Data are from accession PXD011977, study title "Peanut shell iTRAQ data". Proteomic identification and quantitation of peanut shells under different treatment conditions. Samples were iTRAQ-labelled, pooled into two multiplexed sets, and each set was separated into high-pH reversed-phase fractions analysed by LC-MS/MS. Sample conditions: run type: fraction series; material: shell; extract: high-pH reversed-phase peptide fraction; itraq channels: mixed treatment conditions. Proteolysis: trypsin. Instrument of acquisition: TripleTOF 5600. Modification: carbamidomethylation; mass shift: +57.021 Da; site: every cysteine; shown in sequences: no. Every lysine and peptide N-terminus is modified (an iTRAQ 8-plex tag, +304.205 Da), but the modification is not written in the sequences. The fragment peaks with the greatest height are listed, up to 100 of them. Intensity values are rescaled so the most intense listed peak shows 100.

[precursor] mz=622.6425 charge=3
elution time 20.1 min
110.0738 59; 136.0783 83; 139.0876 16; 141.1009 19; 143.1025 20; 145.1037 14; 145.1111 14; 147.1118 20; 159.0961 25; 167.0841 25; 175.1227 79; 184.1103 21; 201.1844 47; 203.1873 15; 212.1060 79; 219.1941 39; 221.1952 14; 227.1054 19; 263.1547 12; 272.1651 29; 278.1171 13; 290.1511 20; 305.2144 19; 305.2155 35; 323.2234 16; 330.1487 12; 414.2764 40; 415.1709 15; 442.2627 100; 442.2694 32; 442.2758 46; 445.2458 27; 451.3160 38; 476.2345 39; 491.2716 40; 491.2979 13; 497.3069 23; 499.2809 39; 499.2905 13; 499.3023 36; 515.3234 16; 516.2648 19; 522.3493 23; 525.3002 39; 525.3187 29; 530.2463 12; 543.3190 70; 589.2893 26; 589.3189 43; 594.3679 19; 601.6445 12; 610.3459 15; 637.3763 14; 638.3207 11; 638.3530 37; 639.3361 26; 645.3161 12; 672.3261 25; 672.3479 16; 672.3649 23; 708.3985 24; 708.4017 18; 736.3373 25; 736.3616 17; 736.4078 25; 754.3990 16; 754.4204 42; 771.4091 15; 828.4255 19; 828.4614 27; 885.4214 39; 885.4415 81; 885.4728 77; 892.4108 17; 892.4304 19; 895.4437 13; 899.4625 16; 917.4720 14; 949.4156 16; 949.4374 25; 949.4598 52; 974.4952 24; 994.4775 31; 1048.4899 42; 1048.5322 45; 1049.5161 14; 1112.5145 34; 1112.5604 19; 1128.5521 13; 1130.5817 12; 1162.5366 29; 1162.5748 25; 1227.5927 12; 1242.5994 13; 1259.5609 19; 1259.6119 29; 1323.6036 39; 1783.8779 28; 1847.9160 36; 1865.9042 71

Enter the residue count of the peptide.
13 residues in total.

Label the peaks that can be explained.
110.07 is H immonium, 136.08 is Y immonium, 263.15 is b2-H2O++, 272.17 is b2++, 290.15 is y2, 305.21 is cleaved tag, 414.28 is a1, 442.27 is b1, 476.23 is y3, 515.32 is a2, 516.26 is b7++, 525.30 is b2-H2O, 543.32 is b2, 589.32 is y4, 672.35 is y5-CH4SO, 736.34 is y5, 736.41 is b4-H2O, 754.42 is b4, 771.41 is y6-CH4SO, 892.43 is y7, 899.46 is b5-H2O, 917.47 is b5, 949.46 is y8, 974.50 is b6, 1112.51 is y9, 1112.56 is b8-H2O, 1130.58 is b8, 1259.61 is b9-H2O, 1323.60 is y11

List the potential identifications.
HTPNYGGVM[Oxidation]LWDR [firm]